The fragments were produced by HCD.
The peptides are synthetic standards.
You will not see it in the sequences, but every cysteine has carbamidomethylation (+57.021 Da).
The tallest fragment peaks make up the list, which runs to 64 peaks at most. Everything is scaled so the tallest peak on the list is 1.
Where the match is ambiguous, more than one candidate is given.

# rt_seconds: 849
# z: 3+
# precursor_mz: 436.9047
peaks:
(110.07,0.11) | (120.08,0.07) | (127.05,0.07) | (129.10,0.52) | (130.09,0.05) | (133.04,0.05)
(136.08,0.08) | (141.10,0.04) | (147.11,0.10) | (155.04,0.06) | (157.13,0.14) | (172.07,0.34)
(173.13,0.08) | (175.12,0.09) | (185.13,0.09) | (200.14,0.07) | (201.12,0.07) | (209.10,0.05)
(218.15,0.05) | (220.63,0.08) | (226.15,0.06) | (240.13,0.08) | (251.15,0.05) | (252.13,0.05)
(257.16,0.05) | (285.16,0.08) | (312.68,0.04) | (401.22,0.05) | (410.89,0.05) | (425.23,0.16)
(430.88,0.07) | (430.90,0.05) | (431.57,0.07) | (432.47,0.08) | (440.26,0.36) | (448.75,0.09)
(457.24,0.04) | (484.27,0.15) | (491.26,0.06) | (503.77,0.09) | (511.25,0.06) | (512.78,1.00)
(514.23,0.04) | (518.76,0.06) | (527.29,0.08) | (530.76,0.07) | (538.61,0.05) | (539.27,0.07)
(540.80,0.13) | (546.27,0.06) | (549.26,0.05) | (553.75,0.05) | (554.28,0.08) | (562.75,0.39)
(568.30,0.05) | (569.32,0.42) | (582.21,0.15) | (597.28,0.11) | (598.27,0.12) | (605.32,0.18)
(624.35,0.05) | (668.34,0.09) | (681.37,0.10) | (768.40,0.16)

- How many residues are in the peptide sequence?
  It has 14 residues.

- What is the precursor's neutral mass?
  Applying (m/z − 1.00728) × 3 yields 1307.692 Da.

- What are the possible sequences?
  GNLGAKSGPSPAPR
P(correct): 99%

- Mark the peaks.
  155.04,b2-17
172.07,b2
175.12,y1
200.14,int(AK)
220.63,y4^2
257.16,a3
285.16,b3
312.68,y6^2
430.90,parent-18^3
440.26,y4
448.75,y9^2
484.27,y10^2
503.77,y11-18^2
512.78,y11^2
527.29,y5
569.32,y12^2
624.35,y6
668.34,b8-17
681.37,y7
768.40,y8